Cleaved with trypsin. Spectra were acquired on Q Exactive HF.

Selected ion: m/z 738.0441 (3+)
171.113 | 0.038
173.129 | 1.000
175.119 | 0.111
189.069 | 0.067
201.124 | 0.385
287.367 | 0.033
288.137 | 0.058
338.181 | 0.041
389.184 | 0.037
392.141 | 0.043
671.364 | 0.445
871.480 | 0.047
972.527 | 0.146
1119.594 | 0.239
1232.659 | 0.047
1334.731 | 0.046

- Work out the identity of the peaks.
  175.119: y_1+ +R | 338.181: y_2+ +Y | 671.364: y_5+ +PHV | 871.480: y_7+ +TV | 972.527: y_8+ +T | 1119.594: y_9+ +F | 1232.659: y_10+ +L | 201.124: b_2+ +TV | 389.184: b_4+ +MG | 173.129: a_2+ | 189.069: int(MG) | 288.137: int(VMG)

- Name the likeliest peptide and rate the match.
  TVMGVFDETLFTTVPHVYR
Posterior probability: 99%

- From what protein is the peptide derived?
  Phosphoenolpyruvate carboxylase (ppc, A0A4Y4BB56, Microbacterium maritypicum), residues 233 to 251; the same sequence is also encoded elsewhere (other genes: 1).